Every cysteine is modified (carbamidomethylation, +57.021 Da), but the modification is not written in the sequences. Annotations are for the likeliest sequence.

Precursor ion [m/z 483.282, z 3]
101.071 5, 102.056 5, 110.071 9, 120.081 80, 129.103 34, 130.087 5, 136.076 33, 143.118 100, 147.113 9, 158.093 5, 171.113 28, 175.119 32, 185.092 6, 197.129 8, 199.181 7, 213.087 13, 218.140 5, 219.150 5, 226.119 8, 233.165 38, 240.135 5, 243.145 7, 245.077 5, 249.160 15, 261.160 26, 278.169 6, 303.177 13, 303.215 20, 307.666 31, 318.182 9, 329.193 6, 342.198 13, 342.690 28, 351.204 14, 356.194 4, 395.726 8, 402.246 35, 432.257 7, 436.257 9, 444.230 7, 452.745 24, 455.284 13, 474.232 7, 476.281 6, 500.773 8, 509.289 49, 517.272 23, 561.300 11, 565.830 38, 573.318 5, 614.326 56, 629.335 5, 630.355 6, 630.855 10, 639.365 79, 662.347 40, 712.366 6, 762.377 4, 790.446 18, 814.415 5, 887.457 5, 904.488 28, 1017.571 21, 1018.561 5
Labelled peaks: immonium E (102.056), immonium F (120.081), a2 (143.118), y1-NH3 (158.093), b2 (171.113), y1 (175.119), internal FL-CO (233.165), internal NK (243.145), internal FL (261.160), y2 (303.215), b3 (318.182), y6++ (395.726), y3 (432.257), y7-NH3++ (444.230), y7++ (452.745), y8-NH3++ (500.773), y8++ (509.289), y4 (561.300), y9++ (565.830), b10++ (573.318), y10-H2O++ (630.355), y10-NH3++ (630.855), y10++ (639.365), y5 (662.347), y6 (790.446), y7-NH3 (887.457), y7 (904.488), y8 (1017.571)
Matches:
  AVFLLNKTEEKR (0.99)
Modified residues: none
Calculated mass: 1446.8195 Da
Bonds covered: 10 of 11
Order not shown by the fragments: A1-V2

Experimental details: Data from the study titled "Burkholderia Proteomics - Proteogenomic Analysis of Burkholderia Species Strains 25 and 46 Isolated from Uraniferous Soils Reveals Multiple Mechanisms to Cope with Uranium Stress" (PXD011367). Source species: Burkholderia sp. H5.7(2011). Conditions of this sample: strain: SRS-46; genome: SAMN08567954; material: cells; treatment: uranyl nitrate; dose: 1000 µM uranium; time: 1 day; medium: 4 M medium with 0.04% yeast extract. Digestion was done with trypsin. What were the spectra measured on? Q Exactive.